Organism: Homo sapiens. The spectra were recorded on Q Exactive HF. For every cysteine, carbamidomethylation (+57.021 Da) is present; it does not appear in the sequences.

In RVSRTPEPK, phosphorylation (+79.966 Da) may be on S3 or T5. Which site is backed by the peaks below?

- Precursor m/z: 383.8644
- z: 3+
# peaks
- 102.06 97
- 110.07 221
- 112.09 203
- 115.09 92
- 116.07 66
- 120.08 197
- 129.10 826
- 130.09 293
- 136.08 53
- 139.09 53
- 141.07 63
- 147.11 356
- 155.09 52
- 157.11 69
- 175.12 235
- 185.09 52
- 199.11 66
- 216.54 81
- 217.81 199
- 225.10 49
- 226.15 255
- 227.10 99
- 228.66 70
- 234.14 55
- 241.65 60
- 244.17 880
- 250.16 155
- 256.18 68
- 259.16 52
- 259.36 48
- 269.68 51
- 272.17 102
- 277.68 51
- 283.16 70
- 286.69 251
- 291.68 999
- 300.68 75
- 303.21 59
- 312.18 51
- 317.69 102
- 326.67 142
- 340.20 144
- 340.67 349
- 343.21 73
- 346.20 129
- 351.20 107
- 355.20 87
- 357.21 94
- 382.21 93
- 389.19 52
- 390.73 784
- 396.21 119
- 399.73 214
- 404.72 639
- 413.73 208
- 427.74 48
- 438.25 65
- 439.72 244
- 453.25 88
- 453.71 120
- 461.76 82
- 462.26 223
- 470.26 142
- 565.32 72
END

Position of the modification: T5. Written out: RVSRT(ph)PEPK. The fragment evidence, b4++ at 250.16 and b3+ at 343.21, agrees with T5 but not with S3.

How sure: 0.95
Explained peaks:
291.68 → b5-H3PO4++
244.17 → y2+
129.10 → y1-H2O+
404.72 → b7-H3PO4++
147.11 → y1+
340.67 → b5++
130.09 → y1-NH3+
226.15 → y2-H2O+
112.09 → immonium R-NH3
120.08 → b2-NH3++
250.16 → b4++
340.20 → b6-H3PO4++
470.26 → y4+
453.71 → b7++
351.20 → parent-H3PO4+++
227.10 → int. PE
102.06 → immonium E
355.20 → y3-H2O+
343.21 → b3+
256.18 → b2+
199.11 → int. PE-CO
241.65 → b4-NH3++
389.19 → b6++